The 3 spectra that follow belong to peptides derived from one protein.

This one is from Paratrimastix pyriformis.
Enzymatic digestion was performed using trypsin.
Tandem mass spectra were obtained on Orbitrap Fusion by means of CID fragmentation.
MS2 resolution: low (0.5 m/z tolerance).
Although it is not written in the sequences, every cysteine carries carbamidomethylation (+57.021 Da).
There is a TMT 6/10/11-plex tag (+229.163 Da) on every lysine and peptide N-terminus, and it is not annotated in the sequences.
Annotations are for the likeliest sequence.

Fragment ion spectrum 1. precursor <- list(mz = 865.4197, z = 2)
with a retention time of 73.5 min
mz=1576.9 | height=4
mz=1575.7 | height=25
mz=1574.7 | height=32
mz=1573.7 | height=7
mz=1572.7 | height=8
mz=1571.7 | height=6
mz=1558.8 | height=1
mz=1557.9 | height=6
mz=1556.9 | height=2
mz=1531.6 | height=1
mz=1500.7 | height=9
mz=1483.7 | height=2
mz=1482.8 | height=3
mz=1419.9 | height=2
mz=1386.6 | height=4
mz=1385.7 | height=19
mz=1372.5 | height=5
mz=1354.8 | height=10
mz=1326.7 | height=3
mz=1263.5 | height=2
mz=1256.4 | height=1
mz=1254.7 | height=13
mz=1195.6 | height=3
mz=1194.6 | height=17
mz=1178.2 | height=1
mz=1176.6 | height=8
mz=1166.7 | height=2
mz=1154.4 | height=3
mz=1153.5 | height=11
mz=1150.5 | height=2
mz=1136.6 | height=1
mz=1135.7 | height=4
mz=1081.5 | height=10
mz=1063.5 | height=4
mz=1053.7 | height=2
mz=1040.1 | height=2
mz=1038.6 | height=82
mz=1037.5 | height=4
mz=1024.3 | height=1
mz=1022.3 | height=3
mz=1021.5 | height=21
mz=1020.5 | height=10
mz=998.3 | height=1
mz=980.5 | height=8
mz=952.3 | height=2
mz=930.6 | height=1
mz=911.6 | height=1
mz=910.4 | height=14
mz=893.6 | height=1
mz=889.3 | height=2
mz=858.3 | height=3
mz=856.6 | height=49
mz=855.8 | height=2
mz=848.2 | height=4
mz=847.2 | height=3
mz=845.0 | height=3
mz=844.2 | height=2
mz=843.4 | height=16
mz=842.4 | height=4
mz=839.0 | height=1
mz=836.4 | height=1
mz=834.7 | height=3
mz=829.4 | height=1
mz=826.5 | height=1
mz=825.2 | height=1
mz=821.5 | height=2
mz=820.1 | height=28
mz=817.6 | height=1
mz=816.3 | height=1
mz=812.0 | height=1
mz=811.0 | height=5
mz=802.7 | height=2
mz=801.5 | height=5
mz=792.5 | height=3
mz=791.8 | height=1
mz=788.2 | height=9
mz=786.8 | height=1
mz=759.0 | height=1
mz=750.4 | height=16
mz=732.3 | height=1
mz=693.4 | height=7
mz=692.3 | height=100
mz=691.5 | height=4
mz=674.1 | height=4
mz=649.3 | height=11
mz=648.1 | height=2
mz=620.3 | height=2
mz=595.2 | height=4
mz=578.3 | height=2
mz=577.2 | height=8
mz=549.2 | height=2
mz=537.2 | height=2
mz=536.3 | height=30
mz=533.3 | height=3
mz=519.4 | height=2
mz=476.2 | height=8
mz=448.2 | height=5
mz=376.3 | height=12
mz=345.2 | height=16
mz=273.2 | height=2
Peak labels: 376.3 is y1 +K | 536.3 is y2 +C | 649.3 is y3 +I | 750.4 is y4 +T | 910.4 is y5 +C | 1038.6 is y6 +Q | 1153.5 is y7 +D | 1254.7 is y8 +T | 1385.7 is y9 +M | 345.2 is b1 +D | 476.2 is b2 +M | 577.2 is b3 +T | 692.3 is b4 +D | 820.1 is b5 +Q | 980.5 is b6 +C | 1081.5 is b7 +T | 1194.6 is b8 +I | 1354.8 is b9 +C | 1020.5 is y6-H2O | 1021.5 is y6-NH3 | 1135.7 is y7-H2O | 1063.5 is b7-H2O | 1176.6 is b8-H2O | 448.2 is a2 | 856.6 is parent-H2O++ | 537.2 is y2 isotope | 578.3 is b3 isotope | 911.6 is y5 isotope | 1022.3 is y6-NH3 isotope | 1136.6 is y7-H2O isotope | 1154.4 is y7 isotope | 1195.6 is b8 isotope | 1386.6 is y9 isotope
Leading candidate: DMTDQCTICK, near certain

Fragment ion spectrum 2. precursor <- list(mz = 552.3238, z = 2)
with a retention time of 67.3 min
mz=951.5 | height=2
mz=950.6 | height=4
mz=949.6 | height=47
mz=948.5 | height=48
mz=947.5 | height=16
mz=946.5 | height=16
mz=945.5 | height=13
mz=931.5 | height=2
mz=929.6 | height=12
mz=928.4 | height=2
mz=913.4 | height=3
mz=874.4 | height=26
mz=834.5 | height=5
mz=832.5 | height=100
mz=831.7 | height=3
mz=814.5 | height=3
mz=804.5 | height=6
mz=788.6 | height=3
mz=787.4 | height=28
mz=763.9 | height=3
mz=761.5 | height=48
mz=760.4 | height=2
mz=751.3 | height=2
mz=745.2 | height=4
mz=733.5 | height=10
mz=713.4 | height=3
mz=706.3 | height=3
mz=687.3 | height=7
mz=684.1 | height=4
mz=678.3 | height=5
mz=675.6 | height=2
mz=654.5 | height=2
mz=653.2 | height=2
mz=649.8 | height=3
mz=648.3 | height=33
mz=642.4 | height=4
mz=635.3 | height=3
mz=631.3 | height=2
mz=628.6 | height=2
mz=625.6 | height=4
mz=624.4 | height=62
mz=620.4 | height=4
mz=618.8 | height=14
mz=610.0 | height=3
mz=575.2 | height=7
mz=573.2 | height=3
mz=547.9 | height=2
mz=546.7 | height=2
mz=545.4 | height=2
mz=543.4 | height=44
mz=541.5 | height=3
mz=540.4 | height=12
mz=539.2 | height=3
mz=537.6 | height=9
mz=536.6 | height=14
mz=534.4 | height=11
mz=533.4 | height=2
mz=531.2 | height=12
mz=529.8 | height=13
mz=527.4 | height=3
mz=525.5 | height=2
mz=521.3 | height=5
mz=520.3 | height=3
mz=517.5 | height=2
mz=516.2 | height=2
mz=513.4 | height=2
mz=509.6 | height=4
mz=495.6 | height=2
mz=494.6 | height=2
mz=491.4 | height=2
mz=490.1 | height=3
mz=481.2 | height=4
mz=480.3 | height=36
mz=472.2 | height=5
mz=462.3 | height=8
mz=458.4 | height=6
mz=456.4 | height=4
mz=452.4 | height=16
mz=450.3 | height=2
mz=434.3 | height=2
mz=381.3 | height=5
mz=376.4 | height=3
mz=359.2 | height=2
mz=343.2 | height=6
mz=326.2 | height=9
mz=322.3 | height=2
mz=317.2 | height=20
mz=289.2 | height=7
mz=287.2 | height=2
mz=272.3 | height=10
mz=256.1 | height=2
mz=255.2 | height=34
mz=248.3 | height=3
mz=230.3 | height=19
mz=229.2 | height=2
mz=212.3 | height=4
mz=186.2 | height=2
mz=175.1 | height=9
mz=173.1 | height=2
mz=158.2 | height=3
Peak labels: 175.1 is y1 +R | 272.3 is y2 +P | 343.2 is y3 +A | 456.4 is y4 +L | 527.4 is y5 +A | 624.4 is y6 +P | 787.4 is y7 +Y | 317.2 is b1 +S | 480.3 is b2 +Y | 648.3 is b4 +PA | 761.5 is b5 +L | 832.5 is b6 +A | 929.6 is b7 +P | 255.2 is y2-NH3 | 326.2 is y3-NH3 | 462.3 is b2-H2O | 814.5 is b6-H2O | 289.2 is a1 | 452.4 is a2 | 733.5 is a5 | 543.4 is parent-H2O++ | 481.2 is b2 isotope | 788.6 is y7 isotope
Leading candidate: SYPALAPR, near certain

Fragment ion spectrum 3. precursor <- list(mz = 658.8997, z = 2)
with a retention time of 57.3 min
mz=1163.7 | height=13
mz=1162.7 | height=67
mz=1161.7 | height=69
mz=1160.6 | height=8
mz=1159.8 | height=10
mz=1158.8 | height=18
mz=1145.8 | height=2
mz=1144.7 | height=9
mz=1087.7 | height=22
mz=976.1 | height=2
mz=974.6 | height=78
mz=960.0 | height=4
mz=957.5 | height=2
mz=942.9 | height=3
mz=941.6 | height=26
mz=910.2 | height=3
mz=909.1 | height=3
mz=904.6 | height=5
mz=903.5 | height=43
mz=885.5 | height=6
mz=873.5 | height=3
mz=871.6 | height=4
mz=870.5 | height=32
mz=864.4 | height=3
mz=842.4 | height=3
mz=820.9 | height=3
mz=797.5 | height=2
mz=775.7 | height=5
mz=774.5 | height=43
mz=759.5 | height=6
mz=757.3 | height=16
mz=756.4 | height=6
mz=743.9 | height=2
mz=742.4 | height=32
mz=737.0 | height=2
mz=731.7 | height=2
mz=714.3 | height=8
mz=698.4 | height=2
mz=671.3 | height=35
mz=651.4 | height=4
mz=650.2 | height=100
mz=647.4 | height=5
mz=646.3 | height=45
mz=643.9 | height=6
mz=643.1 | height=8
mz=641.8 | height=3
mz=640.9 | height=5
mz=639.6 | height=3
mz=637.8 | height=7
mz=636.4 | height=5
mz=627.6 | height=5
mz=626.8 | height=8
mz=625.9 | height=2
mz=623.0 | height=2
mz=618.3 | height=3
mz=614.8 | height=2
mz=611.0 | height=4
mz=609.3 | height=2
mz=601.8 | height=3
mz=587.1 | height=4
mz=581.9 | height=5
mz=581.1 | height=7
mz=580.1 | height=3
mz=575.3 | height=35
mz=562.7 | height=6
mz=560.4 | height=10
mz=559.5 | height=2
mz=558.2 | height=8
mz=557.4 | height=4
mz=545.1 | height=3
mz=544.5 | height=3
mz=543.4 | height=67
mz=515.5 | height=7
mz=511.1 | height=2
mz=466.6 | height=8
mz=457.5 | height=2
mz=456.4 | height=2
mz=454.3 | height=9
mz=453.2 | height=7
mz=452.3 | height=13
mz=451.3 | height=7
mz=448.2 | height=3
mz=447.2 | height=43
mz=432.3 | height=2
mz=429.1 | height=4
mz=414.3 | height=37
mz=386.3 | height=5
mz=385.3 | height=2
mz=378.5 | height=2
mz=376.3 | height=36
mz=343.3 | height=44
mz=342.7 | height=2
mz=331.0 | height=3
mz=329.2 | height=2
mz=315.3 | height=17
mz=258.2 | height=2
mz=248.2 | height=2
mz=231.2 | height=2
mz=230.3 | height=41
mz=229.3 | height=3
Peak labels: 376.3 is y1 +K | 447.2 is y2 +A | 575.3 is y3 +Q | 646.3 is y4 +A | 774.5 is y5 +Q | 903.5 is y6 +E | 452.3 is y6++ | 974.6 is y7 +A | 343.3 is b1 +L | 414.3 is b2 +A | 543.4 is b3 +E | 671.3 is b4 +Q | 742.4 is b5 +A | 870.5 is b6 +Q | 941.6 is b7 +A | 557.4 is y3-H2O | 885.5 is y6-H2O | 957.5 is y7-NH3 | 315.3 is a1 | 386.3 is a2 | 650.2 is parent-H2O++ | 448.2 is y2 isotope | 544.5 is b3 isotope | 647.4 is y4 isotope | 871.6 is b6 isotope | 904.6 is y6 isotope
Leading candidate: LAEQAQAK, near certain

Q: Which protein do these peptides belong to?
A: 5'-3' exoribonuclease (PAPYR_5713, A0ABQ8UGZ1).

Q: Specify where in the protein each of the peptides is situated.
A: DMTDQCTICK (288-297), SYPALAPR (517-524), LAEQAQAK (636-643).

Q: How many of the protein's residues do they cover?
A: They account for 26 of the protein's 1106 residues (2%).